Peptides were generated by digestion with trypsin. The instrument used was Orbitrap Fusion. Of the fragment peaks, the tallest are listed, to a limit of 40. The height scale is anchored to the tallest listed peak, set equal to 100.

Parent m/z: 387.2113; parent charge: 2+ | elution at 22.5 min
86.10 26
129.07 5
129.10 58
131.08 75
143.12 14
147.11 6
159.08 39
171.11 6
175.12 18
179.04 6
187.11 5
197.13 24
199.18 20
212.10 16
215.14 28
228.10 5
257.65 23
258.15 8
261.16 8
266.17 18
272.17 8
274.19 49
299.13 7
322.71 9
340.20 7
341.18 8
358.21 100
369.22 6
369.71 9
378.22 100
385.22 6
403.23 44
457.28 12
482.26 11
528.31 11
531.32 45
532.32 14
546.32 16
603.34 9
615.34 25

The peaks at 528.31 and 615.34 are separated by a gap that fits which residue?
Gap of 87.03 observed, consistent with residue mass 87.03 for serine (S).

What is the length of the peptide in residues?
Number of residues: 8.

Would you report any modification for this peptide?
Modifications to report: none.

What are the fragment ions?
147.11,y1 +K
261.16,y2 +N
358.21,y3 +P
457.28,y4 +V
528.31,y5 +A
615.34,y6 +S
159.08,b2 +SA
129.10,y1-H2O
340.20,y3-H2O
341.18,y3-NH3
228.10,b3-H2O
299.13,b4-H2O
131.08,a2

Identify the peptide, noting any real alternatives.
SASAVPNK (firm)

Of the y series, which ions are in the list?
y1, y2, y3, y4, y5 and y6.

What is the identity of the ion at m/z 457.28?
m/z 457.28 corresponds to y4, i.e. the last 4 residues (VPNK), charge 1+.

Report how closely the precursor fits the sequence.
With a calculated m/z of 387.2112, the error comes to +0.2 ppm.

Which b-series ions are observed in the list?
b2.